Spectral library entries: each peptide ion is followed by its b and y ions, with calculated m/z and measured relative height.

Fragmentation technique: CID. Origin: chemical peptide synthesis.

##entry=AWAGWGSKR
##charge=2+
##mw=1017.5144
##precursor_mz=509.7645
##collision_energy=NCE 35
No.,Mass,norm. int.,annotation
1,761.405,100,y7+
2,381.206,76,y7++
3,690.368,58,y6+
4,258.124,40,b2+
5,447.267,37,y4+
6,474.246,32,y8++
7,633.347,20,y5+
8,386.182,13,b4+
9,345.688,11,y6++
10,175.119,10,y1+
11,329.161,9,b3+
12,572.262,8,b5+
13,390.246,8,y3+
14,317.177,4,y5++
15,716.315,4,b7+
16,303.214,4,y2+
17,844.410,3,b8+
18,629.283,3,b6+
19,422.709,2,b8++
20,947.485,1,y8+
21,224.137,1,y4++

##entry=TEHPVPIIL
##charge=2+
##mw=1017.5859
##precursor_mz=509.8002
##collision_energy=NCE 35
No.,Mass,norm. int.,annotation
1,444.253,100,b8++
2,774.414,43,b7+
3,887.499,32,b8+
4,245.186,13,y2+
5,564.278,11,b5+
6,455.323,9,y4+
7,387.711,5,b7++
8,368.156,1,b3+
9,651.444,1,y6+
10,358.270,1,y3+
11,661.330,1,b6+
12,394.755,1,y7++
13,465.209,1,b4+
14,788.503,1,y7+
15,331.169,1,b6++
16,233.108,1,b4++
17,231.098,1,b2+
18,459.276,1,y8++
19,554.391,1,y5+
20,282.642,1,b5++

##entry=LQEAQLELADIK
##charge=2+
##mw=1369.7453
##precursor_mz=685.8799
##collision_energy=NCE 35
No.,Mass,norm. int.,annotation
1,1129.610,100,y10+
2,1000.567,42,y9+
3,801.472,37,y7+
4,929.530,29,y8+
5,242.150,27,b2+
6,559.345,21,y5+
7,1111.563,20,b10+
8,375.224,18,y3+
9,446.261,17,y4+
10,260.197,16,y2+
11,371.193,15,b3+
12,996.536,13,b9+
13,442.230,11,b4+
14,925.499,10,b8+
15,629.338,10,y11++
16,812.415,9,b7+
17,570.288,9,b5+
18,1224.647,7,b11+
19,565.309,1,y10++
20,688.388,1,y6+
21,1257.668,1,y11+
22,465.269,1,y8++
23,500.787,1,y9++
24,401.239,1,y7++

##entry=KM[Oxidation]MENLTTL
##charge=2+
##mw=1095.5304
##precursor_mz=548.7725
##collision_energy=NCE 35
No.,Mass,norm. int.,annotation
1,864.395,100,b7+
2,233.150,54,y2+
3,763.348,45,b6+
4,483.225,30,b8++
5,965.443,23,b8+
6,334.197,17,y3+
7,650.264,9,b5+
8,536.221,8,b4+
9,432.701,7,b7++
10,447.281,6,y4+
11,407.178,4,b3+
12,561.324,3,y5+
13,382.177,3,b6++
14,690.367,3,y6+
15,821.407,2,y7+
16,276.138,2,b2+
17,968.443,1,y8+

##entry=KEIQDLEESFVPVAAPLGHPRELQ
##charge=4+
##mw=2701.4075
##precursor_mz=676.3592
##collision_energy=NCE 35
No.,Mass,norm. int.,annotation
1,692.888,100,y13++
2,659.830,29,b11++
3,462.261,27,y13+++
4,742.423,15,y14++
5,610.296,7,b10++
6,495.284,5,y14+++
7,852.787,5,b23+++
8,594.828,5,y11++
9,1318.652,3,b11+
10,559.309,3,y10++
11,815.764,3,y22+++
12,815.957,3,y15++
13,1219.584,2,b10+
14,859.473,2,y16++
15,644.362,2,y12++
16,642.357,2,y5+
17,793.409,2,b14++
18,536.761,2,b9++
19,1046.574,2,y9+
20,573.318,1,y16+++
21,858.778,1,y23+++
22,523.791,1,y9++
23,616.332,1,y17+++
24,614.314,1,b5+
25,757.891,1,b13++
26,856.441,1,b7+
27,923.994,1,y17++
28,727.398,1,b6+
29,499.287,1,b4+
30,708.356,1,b12++
31,779.416,1,y6+
32,949.521,1,y8+
33,836.437,1,y7+
34,778.069,1,y21+++
35,493.245,1,b8++
36,1072.516,1,b9+
37,985.484,1,b8+
38,545.304,1,y4+
39,475.264,1,y8++
40,877.454,1,b16++
41,373.209,1,y10+++
42,428.724,1,b7++
43,371.229,1,b3+
44,962.507,1,b18++
45,544.307,1,y15+++
46,390.212,1,y6++
47,735.383,1,y20+++
48,1188.648,1,y11+
49,258.145,1,b2+
50,1117.611,1,y10+
51,364.203,1,b6++
52,988.515,1,y18++
53,260.160,1,y2+
54,260.477,1,y6+++
55,1102.571,1,y20++
56,389.203,1,y3+
57,307.661,1,b5++
58,349.530,1,y9+++
59,321.682,1,y5++
60,1079.563,1,b20++
61,279.484,1,y7+++
62,396.888,1,y11+++
63,1166.600,1,y21++
64,273.156,1,y4++
65,687.693,1,b19+++
66,317.179,1,y8+++

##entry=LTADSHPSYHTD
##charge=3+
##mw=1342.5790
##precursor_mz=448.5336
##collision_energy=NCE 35
No.,Mass,norm. int.,annotation
1,565.231,100,y10++
2,615.755,43,y11++
3,215.139,17,b2+
4,472.199,14,y8++
5,360.153,8,y6++
6,529.712,8,y9++
7,401.203,4,b4+
8,235.092,2,y2+
9,268.111,2,y4++
10,719.299,2,y6+
11,555.254,2,b10++
12,625.294,1,b6+
13,428.683,1,y7++
14,605.778,1,b11++
15,405.193,1,b8++
16,372.151,1,y3+
17,313.151,1,b6++
18,134.045,1,y1+
19,286.176,1,b3+
20,486.725,1,b9++
21,535.215,1,y4+
22,186.579,1,y3++
23,722.347,1,b7+
24,856.358,1,y7+